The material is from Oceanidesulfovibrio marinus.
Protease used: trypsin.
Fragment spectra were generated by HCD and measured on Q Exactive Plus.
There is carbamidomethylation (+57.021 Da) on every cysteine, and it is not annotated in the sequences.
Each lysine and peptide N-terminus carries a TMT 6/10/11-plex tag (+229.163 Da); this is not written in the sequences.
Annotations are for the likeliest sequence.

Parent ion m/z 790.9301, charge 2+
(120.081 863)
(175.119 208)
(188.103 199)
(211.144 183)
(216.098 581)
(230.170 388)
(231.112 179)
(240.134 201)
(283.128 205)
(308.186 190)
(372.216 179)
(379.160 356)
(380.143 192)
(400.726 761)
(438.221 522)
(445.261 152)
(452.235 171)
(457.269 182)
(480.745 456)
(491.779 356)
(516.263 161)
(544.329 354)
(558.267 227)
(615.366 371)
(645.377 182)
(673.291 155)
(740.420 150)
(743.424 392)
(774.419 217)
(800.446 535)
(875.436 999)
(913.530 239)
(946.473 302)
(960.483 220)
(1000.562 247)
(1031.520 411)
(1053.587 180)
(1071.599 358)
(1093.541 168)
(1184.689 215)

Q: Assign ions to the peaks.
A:
ion	m/z
b7	800.446
b6	743.424
whole tag	230.170
b5	615.366
b10	1071.599
y3-H2O	379.160
b4	544.329
b9	1000.562
b8	913.530
b11	1184.689
y2	283.128
y3-NH3	380.143
b10-H2O	1053.587
b3	445.261

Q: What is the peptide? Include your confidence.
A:
1. SGAVAQGLSAINTY	confident

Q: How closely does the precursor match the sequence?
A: We calculate m/z 790.9277, so the error is +3.0 ppm.